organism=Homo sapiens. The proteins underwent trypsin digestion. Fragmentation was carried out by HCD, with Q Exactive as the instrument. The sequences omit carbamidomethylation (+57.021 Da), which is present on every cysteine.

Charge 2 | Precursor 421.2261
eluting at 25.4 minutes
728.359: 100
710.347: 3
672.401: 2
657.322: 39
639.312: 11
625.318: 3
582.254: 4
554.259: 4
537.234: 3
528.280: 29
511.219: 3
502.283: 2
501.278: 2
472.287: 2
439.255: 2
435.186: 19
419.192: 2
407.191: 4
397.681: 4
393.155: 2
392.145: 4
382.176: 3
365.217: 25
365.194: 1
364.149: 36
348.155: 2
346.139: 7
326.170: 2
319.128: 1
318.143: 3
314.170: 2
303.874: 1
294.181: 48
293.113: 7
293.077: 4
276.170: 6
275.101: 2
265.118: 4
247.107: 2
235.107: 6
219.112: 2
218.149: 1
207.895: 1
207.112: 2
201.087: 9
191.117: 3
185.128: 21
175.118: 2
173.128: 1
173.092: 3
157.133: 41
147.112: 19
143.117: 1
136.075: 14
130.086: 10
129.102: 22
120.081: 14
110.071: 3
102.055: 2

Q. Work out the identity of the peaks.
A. y1 +K = 147.11; y2 +F = 294.18; y3 +A = 365.22; y4 +Y = 528.28; y5 +E = 657.32; y6 +A = 728.36; b2 +IA = 185.13; b3 +E = 314.17; y1-H2O = 129.10; y1-NH3 = 130.09; y2-H2O = 276.17; y5-H2O = 639.31; y6-H2O = 710.35; a2 = 157.13; int(AE-CO) = 173.09; int(AF-CO) = 191.12; int(AE) = 201.09; int(YA-CO) = 207.11; int(AF) = 219.11; int(YA) = 235.11; int(EY-CO) = 265.12; int(EY-H2O) = 275.10; int(EY) = 293.11; int(AEY-H2O) = 346.14; int(AEY) = 364.15; int(YAF) = 382.18; int(AEYA) = 435.19; int(EYAF) = 511.22; immonium E = 102.06; immonium F = 120.08; immonium Y = 136.08

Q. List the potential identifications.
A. IAEYAFK (high)

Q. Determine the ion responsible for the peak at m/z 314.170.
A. Peak at m/z 314.170, assigned b3: the first 3 residues (IAE), charge 1+.

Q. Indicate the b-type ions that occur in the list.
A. b2 and b3.

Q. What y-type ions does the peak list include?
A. y1, y2, y3, y4, y5 and y6.